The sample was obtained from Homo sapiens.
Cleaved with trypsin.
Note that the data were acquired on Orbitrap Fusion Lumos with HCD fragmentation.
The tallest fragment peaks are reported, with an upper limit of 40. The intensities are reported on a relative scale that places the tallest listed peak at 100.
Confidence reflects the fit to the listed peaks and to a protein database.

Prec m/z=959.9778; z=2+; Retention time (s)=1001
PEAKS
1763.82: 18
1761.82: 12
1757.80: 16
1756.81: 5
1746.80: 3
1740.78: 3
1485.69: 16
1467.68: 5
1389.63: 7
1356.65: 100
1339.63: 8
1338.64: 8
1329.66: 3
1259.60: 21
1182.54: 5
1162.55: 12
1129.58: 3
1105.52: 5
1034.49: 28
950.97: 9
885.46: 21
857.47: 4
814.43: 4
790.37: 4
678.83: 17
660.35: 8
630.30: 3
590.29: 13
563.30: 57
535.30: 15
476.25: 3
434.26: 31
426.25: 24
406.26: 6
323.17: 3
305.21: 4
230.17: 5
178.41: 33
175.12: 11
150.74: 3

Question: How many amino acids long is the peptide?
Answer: It contains 15 residues.

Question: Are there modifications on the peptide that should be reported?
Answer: The answer is yes: a TMTpro tag on the N-terminus.

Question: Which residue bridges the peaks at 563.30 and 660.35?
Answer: The interval measures 97.05 and matches proline (P), residue mass 97.05.

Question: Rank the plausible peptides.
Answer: (tmtpro)-EEPPGAPFAENTAER - 99%

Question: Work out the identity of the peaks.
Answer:
175.12: y1
476.25: y4
590.29: y5
790.37: y7
1034.49: y9
1105.52: y10
1162.55: y11
1259.60: y12
630.30: y12 2+
1356.65: y13
678.83: y13 2+
1485.69: y14
434.26: b1
563.30: b2
660.35: b3
814.43: b5
885.46: b6
1129.58: b8
1329.66: b10
1338.64: y13-H2O
1339.63: y13-NH3
1467.68: y14-H2O
406.26: a1
535.30: a2
857.47: a6
950.97: parent-H2O 2+
323.17: PPGA internal
305.21: whole tag

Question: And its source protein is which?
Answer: Histone-lysine N-methyltransferase SETD1A (SETD1A, O15047), residues 390 to 404.